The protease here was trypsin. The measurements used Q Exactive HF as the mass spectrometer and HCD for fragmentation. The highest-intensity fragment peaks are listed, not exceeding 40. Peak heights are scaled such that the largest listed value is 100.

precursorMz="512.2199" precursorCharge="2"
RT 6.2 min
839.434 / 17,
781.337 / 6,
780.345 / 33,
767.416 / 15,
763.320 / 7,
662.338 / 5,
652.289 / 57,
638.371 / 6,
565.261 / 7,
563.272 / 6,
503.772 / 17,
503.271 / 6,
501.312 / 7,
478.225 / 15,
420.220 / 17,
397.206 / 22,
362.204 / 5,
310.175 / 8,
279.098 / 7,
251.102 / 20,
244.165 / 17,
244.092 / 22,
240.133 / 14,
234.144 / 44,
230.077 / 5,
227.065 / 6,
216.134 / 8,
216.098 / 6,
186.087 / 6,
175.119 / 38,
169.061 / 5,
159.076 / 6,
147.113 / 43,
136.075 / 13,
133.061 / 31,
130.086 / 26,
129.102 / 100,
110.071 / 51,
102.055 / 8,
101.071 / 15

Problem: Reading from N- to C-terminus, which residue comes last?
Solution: Arginine, R.

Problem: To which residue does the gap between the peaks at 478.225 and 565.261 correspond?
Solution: Observed 87.036, residue mass 87.032, matched to serine (S).

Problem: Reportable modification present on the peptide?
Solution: Nope.

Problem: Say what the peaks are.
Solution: y1 +R = 175.119, y4 +SSE = 478.225, y5 +S = 565.261, y6 +S = 652.289, y7 +Q = 780.345, b2 +DQ = 244.092, y7-NH3 = 763.320, b2-NH3 = 227.065, a2 = 216.098, imm Q = 101.071, imm E = 102.055

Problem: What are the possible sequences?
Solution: DQQSSSSER
Match probability: 99%